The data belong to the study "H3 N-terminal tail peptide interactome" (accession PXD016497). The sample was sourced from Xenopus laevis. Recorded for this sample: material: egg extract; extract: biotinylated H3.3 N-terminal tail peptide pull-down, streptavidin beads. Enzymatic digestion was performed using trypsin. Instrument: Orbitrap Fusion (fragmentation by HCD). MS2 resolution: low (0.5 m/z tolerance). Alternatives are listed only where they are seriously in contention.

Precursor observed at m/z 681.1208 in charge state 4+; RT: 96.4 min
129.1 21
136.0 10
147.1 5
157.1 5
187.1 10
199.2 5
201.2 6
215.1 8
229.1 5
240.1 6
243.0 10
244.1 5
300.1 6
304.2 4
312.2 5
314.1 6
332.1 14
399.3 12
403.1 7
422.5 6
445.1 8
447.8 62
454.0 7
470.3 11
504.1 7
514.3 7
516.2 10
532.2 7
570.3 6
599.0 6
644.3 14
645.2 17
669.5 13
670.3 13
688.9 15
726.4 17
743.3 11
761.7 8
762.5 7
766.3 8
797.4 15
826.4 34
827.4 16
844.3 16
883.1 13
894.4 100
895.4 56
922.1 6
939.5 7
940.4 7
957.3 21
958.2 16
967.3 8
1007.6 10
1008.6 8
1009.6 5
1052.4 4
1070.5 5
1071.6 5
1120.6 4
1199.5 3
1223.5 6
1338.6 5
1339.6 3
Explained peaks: 894.4 is y8+ | 447.8 is y8++ | 895.4 is y8+ 13C | 826.4 is y15++ | 129.1 is y1-H2O+ | 957.3 is b10+ | 726.4 is y13++ | 844.3 is b9+ | 958.2 is b10+ 13C | 797.4 is y7+ | 644.3 is b7+ | 883.1 is y16++ | 670.3 is y12++ | 399.3 is y7++ | 743.3 is b8+ | 470.3 is b10-H2O++ | 1007.6 is y9+ | 761.7 is y14++ | 215.1 is b4++ | 1008.6 is y9+ 13C | 940.4 is b10-NH3+ | 504.1 is y9++ | 240.1 is b2-H2O+ | 1070.5 is b11+ | 147.1 is y1+ | 1338.6 is y12+ | 1120.6 is y10+ | 1199.5 is b12+ | 1339.6 is y12+ 13C
Best candidate: KEGNASGVTLLEALDCIIPPQRPTAK [confident]
Chemical formula: C118H201N33O38S
Monoisotopic mass: 2720.4531 Da
Bonds covered: 14 of 25
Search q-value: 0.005
From protein: Elongation factor 1-alpha, oocyte form (eef1ao, P17507)
Position in protein: 219-244
Protein's organism: Xenopus laevis
Neutral mass: 2720.454 Da
Order taken from the database: K1-N4, A5-G7, D15-C16, P20-A25